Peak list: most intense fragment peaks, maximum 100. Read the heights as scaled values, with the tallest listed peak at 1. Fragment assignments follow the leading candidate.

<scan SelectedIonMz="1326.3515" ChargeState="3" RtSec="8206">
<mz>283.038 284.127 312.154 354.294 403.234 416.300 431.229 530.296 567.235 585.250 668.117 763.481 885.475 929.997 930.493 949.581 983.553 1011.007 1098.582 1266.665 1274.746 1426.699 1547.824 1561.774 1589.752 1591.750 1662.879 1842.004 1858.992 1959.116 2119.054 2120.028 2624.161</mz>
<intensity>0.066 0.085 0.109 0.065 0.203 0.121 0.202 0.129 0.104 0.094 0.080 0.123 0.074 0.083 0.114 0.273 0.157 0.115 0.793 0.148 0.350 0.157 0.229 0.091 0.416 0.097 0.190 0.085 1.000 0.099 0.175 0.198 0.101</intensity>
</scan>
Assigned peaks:
mz,ion
416.300,y3
763.481,y6
949.581,y8
1274.746,y11
1547.824,y14
1662.879,y15
1858.992,y17
929.997,y17(2+)
983.553,b9
1098.582,b10
1266.665,b12
1426.699,b13
1589.752,b14
2119.054,b19
1561.774,a14
312.154,internal VDP
431.229,internal YPLG
530.296,internal PLGYV
585.250,internal PVDGSE
930.493,y17(2+) isotope
Candidates, best first: {"LSLRPESTVDPAC[+57.0215]YPLGYVPVDGSEPIDSVYALLKR": "90%"}
Formula: C179H282N44O56S
Calculated monoisotopic mass: 3976.0292 Da
Precursor mass error: +0.9 ppm
Matched intensity: 78%
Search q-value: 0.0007
Protein: Uncharacterized protein (LtaPh_2800100, A0A640KJM6)
Location: 17-52
Species: Leishmania tarentolae
Residues whose order the peaks leave open: L1-V9, P11-A12, P15-V19, P20-V21, G23-E25, P26-D28, S29-V30, Y31-L33, L34-R36

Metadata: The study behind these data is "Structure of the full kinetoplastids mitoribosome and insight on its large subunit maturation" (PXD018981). The study covers Leishmania tarentolae and Trypanosoma cruzi cruzi. Cryo-EM study of mitoribosomes purified from the kinetoplastid parasites Leishmania tarentolae and Trypanosoma cruzi. Proteomics of the purified mitoribosome samples identifies their protein composition. The two species are analysed separately, without a treatment comparison. Protein digestion was performed with trypsin. Fragment spectra were generated by HCD and measured on Q Exactive.